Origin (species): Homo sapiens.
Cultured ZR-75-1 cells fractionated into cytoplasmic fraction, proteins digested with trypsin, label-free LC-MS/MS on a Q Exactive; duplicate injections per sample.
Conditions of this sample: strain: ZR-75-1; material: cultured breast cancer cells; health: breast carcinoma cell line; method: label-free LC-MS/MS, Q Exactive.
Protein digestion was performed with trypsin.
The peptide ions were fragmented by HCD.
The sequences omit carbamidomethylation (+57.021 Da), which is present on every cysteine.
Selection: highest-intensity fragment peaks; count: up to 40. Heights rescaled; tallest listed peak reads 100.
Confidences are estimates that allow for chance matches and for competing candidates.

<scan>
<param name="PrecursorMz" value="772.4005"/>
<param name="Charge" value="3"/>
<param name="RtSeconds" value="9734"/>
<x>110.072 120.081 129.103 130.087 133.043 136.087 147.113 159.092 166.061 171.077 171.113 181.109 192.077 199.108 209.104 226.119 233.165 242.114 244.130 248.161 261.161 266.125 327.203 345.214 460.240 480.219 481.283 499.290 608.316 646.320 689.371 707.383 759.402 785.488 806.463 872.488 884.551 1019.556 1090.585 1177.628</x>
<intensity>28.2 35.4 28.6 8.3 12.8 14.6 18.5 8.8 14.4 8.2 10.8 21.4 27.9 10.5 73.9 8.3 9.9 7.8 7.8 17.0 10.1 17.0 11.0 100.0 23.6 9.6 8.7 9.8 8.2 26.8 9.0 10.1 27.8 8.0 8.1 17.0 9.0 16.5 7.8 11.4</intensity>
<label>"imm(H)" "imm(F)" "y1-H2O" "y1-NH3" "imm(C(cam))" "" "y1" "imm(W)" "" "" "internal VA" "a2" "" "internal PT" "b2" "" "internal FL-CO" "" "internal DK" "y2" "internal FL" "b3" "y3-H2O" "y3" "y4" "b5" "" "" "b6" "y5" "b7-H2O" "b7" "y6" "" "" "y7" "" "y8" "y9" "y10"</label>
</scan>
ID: AHGVDKVVACTSAFLLWDPTK (99%)
Mods: only the fixed ones | Theoretical neutral mass: 2314.1780 Da | Matched intensity: 83% | Cleavages seen: 15 of 20 | From protein: Flavin reductase (NADPH) (BLVRB, P30043) | Location: 100-120 | Stretches of unproven order: A1-H2, V4-D5, V8-T11